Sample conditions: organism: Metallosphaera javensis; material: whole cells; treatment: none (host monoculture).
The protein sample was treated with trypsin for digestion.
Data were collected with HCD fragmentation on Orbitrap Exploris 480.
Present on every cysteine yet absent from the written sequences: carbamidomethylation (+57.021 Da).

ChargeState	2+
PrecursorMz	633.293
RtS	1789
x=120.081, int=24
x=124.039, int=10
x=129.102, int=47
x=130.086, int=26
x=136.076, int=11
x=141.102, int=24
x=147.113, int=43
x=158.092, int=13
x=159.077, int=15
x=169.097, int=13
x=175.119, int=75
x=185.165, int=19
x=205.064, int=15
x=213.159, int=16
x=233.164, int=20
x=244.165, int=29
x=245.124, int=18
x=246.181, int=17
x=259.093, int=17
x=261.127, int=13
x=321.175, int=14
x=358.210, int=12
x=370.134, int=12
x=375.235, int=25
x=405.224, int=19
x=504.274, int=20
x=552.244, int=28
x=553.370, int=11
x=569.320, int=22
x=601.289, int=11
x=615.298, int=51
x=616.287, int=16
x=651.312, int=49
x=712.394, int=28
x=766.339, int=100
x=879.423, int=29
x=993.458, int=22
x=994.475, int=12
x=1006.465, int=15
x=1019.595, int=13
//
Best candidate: TGNNLDVM(diox)VDR
ID confidence: 0.85
Calculated monoisotopic mass: 1264.5718 Da | Bond coverage: 7 of 10 | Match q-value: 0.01 | Observed mass: 1264.571 Da | Order taken from the database: T1-G2, M8-D10
Fragment ions: 158.092: y1-NH3 | 159.077: b2 | 175.119: y1 | 245.124: a3 | 370.134: b4-NH3 | 552.244: y4 | 651.312: y5 | 766.339: y6 | 879.423: y7 | 993.458: y8